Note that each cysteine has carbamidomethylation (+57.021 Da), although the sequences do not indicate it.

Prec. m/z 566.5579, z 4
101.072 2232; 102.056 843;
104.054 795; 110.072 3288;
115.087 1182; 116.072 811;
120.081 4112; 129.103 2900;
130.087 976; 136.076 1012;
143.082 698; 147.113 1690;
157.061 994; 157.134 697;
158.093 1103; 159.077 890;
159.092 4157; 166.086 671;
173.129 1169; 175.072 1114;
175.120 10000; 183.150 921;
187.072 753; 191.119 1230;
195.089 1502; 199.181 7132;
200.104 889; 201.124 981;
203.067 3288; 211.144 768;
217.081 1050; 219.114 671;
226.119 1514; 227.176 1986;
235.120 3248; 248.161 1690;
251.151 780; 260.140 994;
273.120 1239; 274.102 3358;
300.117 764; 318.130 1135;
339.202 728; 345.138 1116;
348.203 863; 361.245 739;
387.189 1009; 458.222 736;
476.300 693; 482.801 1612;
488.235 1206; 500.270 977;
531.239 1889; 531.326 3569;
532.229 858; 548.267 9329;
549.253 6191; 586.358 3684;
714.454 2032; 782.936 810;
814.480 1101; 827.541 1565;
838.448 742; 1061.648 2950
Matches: {"LLSDAAQSETWPHIKPQITK": 0.99}
Mods: none; Elemental formula: C102H163N27O31; Explained intensity: 46%; Cleavages seen: 11 of 19; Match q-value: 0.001; From protein: Ketol-acid reductoisomerase, mitochondrial (ilv-2, P38674); Organism: Neurospora crassa; Observed mass: 2262.202 Da; Cleavage: one end was not made by the enzyme; Residues the ladder does not order: S3-A5, A6-Q7, S8-W11, P16-Q17
Assignments:
101.072 2232 [imm Q]; 102.056 843 [imm E];
104.054 795 [unknown]; 110.072 3288 [imm H];
115.087 1182 [unknown]; 116.072 811 [y2-NH3++];
120.081 4112 [unknown]; 129.103 2900 [y1-H2O];
130.087 976 [y1-NH3]; 136.076 1012 [unknown];
143.082 698 [unknown]; 147.113 1690 [y1];
157.061 994 [unknown]; 157.134 697 [unknown];
158.093 1103 [unknown]; 159.077 890 [unknown];
159.092 4157 [imm W]; 166.086 671 [unknown];
173.129 1169 [unknown]; 175.072 1114 [unknown];
175.120 10000 [unknown]; 183.150 921 [unknown];
187.072 753 [unknown]; 191.119 1230 [unknown];
195.089 1502 [unknown]; 199.181 7132 [a2];
200.104 889 [unknown]; 201.124 981 [unknown];
203.067 3288 [unknown]; 211.144 768 [unknown];
217.081 1050 [unknown]; 219.114 671 [unknown];
226.119 1514 [unknown]; 227.176 1986 [b2];
235.120 3248 [unknown]; 248.161 1690 [y2];
251.151 780 [unknown]; 260.140 994 [unknown];
273.120 1239 [unknown]; 274.102 3358 [internal-SDA];
300.117 764 [internal-SET-H2O]; 318.130 1135 [internal-SET];
339.202 728 [internal-PQI]; 345.138 1116 [internal-QSE];
348.203 863 [internal-PHI]; 361.245 739 [y3];
387.189 1009 [internal-LSDA]; 458.222 736 [unknown];
476.300 693 [internal-PHIK]; 482.801 1612 [y8++];
488.235 1206 [unknown]; 500.270 977 [b5];
531.239 1889 [unknown]; 531.326 3569 [y9++];
532.229 858 [unknown]; 548.267 9329 [unknown];
549.253 6191 [unknown]; 586.358 3684 [y5];
714.454 2032 [y6]; 782.936 810 [y13++];
814.480 1101 [unknown]; 827.541 1565 [y7];
838.448 742 [y14-NH3++]; 1061.648 2950 [y9]

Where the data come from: The sample comes from Neurospora crassa. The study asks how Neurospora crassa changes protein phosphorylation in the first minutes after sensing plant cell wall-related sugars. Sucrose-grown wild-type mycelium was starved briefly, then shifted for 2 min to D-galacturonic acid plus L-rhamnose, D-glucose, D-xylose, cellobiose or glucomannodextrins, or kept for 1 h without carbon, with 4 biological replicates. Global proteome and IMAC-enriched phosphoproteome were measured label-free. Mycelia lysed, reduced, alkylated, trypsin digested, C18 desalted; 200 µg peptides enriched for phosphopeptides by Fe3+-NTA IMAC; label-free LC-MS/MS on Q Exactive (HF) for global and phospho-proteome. The digestion used trypsin.